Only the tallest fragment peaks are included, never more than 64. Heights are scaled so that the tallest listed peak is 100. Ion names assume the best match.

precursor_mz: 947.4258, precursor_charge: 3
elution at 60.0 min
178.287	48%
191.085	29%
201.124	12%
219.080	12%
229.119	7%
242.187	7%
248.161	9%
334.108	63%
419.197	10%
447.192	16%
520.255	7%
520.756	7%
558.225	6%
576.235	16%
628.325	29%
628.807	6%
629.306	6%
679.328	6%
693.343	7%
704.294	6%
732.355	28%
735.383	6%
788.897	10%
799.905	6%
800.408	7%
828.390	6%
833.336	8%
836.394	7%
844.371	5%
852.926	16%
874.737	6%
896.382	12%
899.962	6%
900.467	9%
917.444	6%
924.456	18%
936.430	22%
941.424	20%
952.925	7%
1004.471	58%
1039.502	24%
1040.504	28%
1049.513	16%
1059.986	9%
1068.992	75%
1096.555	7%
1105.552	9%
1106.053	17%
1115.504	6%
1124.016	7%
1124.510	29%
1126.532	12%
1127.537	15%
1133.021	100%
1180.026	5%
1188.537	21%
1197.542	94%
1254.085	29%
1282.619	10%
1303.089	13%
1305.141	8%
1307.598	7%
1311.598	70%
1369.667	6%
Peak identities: y(2) +TK 248.161, y(6) 693.343, y(8) +NE 936.430, y(9) +L 1049.513, y(11) +EE 1307.598, y(12)²⁺ +R 732.355, y(13)²⁺ +L 788.897, y(14)²⁺ +Q 852.926, y(15)²⁺ +E[+14.0157] 924.456, y(16)²⁺ +C[+57.0215] 1004.471, y(17)²⁺ +E 1068.992, y(18)²⁺ +Q 1133.021, y(19)²⁺ +E 1197.542, y(20)²⁺ +L 1254.085, y(20)³⁺ 836.394, y(21)²⁺ +D 1311.598, y(21)³⁺ 874.737, b(2) +SM 219.080, b(3) +D 334.108, b(4) +L 447.192, b(5) +E 576.235, b(6) +Q 704.294, b(7) +E 833.336, b(14)²⁺ 896.382, b(15)²⁺ +L 952.925, y(17)-H2O²⁺ 1059.986, y(18)-H2O²⁺ 1124.016, y(18)-NH3²⁺ 1124.510, y(19)-H2O²⁺ 1188.537, y(21)-NH3²⁺ 1303.089, b(5)-H2O 558.225, a(2) 191.085, a(4) 419.197, p-H2O³⁺ 941.424, int. DL-CO 201.124, int. DL 229.119
Best hit: SMDLEQEC[+57.0215]E[+14.0157]QLREELNETNSE[+14.0157]TK (confidence 45%); else SMDLEQEC[+57.0215]E[+14.0157]QLREELNE[+14.0157]TNSETK (confidence 45%)
The doubt is over which residue is modified.
Source protein: DNA-directed RNA polymerase subunit beta' (rpoC, P0A8T8)
Protein positions: 191-213
Organism: Escherichia coli
Observed mass: 2839.256 Da

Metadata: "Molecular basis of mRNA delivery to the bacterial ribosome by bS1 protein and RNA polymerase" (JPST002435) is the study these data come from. The sample is from Escherichia coli. Proteins were proteolysed with trypsin. Instrument used: Orbitrap Fusion Lumos. Fragmentation used: HCD.